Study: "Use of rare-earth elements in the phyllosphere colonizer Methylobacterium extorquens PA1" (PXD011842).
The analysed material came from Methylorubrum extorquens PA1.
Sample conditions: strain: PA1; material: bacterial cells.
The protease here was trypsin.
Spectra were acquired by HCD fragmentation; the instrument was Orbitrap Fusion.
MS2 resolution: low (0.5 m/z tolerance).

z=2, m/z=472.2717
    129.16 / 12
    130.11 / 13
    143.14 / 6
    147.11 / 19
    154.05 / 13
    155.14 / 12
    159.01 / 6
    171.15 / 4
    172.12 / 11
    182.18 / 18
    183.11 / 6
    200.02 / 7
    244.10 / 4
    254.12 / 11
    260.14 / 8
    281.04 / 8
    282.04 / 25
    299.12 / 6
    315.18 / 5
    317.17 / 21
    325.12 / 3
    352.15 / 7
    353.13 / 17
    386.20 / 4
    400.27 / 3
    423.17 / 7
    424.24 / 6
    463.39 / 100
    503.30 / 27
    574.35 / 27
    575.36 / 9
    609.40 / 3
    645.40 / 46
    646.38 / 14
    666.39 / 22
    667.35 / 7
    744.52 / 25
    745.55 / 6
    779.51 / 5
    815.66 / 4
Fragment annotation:
129.16,y(1)-H2O
130.11,y(1)-NH3
147.11,y(1)
159.01,immonium W
172.12,a(2)
182.18,b(2)-H2O
200.02,b(2)
260.14,y(2)
281.04,b(3)-H2O
282.04,b(3)-NH3
317.17,y(3)
352.15,b(4)-H2O
353.13,b(4)-NH3
423.17,b(5)-H2O
463.39,p-H2O(2+)
503.30,y(4)
574.35,y(5)
575.36,y(5) M+1
609.40,b(6)-H2O
645.40,y(6)
646.38,y(6) M+1
666.39,b(7)-H2O
744.52,y(7)
745.55,y(7) M+1
779.51,b(8)-H2O
Best candidate: QAVAAWGLK (99%)
Elemental formula: C44H70N12O11; Theoretical neutral mass: 942.5287 Da; Intensity explained: 83%; Bond coverage: 7 of 8; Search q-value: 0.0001; Observed mass: 942.529 Da